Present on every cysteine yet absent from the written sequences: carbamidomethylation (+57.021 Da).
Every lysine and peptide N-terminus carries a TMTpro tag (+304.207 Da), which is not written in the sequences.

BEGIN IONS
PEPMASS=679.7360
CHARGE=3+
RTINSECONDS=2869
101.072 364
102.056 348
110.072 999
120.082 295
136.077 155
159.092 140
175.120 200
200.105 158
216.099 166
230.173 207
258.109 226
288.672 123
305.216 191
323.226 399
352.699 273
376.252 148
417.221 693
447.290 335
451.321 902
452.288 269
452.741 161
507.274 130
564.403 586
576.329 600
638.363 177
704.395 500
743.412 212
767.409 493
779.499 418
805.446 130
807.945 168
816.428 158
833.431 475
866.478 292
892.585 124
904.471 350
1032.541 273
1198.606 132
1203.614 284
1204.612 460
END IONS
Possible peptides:
1. AAEQEAQLLSQLK (99%)
PTMs: only the fixed ones
Precursor mass error: +4.8 ppm
Intensity explained: 44%
Bond coverage: 11 of 12
Source protein: Serine/threonine-protein kinase Nek4 (Nek4, Q9Z1J2)
Marked peaks: 101.072 imm(Q), 102.056 imm(E), 305.216 tag ion, 376.252 b1, 447.290 b2, 451.321 y1, 564.403 y2, 576.329 b3, 704.395 b4, 779.499 y4, 833.431 b5, 892.585 y5, 904.471 b6, 1032.541 b7

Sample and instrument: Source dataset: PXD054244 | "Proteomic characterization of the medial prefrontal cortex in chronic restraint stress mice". Organism of origin: Mus musculus. Recorded for this sample: material: medial prefrontal cortex. For digestion, trypsin was used. The mass spectrometer used for acquisition was Orbitrap Fusion Lumos.